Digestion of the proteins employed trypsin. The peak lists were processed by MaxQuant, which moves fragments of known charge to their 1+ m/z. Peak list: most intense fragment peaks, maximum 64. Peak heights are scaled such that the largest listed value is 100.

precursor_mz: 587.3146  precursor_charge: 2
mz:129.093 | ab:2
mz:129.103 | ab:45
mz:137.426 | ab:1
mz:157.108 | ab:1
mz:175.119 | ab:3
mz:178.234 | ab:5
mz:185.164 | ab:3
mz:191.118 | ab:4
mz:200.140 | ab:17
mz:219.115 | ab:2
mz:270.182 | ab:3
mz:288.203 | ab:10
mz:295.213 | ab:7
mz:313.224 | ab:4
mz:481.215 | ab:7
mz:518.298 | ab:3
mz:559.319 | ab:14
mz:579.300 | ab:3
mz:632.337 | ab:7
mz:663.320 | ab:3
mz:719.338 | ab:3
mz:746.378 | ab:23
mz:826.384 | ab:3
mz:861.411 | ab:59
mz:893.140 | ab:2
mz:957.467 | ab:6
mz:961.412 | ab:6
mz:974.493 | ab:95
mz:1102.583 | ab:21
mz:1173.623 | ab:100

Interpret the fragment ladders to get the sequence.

Converting the precursor at m/z 587.3146 (2+) to neutral mass gives 1172.615 Da.

y series, C-terminal residue first, counted from water plus a proton (19.018):
y1 175.119: +156.101 = R
y2 288.203: +113.084 = L/I
y4 518.298: +230.095 = possibly E + T, or M + V (order not shown)
y5 632.337: +114.039 = N
y6 746.378: +114.041 = N
y7 861.411: +115.033 = D
y8 974.493: +113.082 = L/I
y9 1102.583: +128.090 = K
Beyond the last y ion, up to the whole peptide (MH+): 71.04 = A

Reading the b ions from the N-terminus, with a proton (1.007) as the start:
b2 200.140: +199.133 = possibly A + K (order not shown)
b3 313.224: +113.084 = L/I

Reading, N- to C-terminus: AKLDNN[230.095]LR (unresolved stretches are given as masses). L = Leu or Ile.

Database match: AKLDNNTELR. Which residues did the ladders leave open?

230.095: TE, 230.090 by calculation
Whole peptide: calculated 1172.615 Da, measured 1172.615.

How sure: 99%
Fragment matches:
175.119 y1
288.203 y2
518.298 y4
632.337 y5
746.378 y6
861.411 y7
974.493 y8
1102.583 y9
200.140 b2
313.224 b3
157.108 y1-H2O
957.467 y8-NH3
295.213 b3-H2O
1173.623 precursor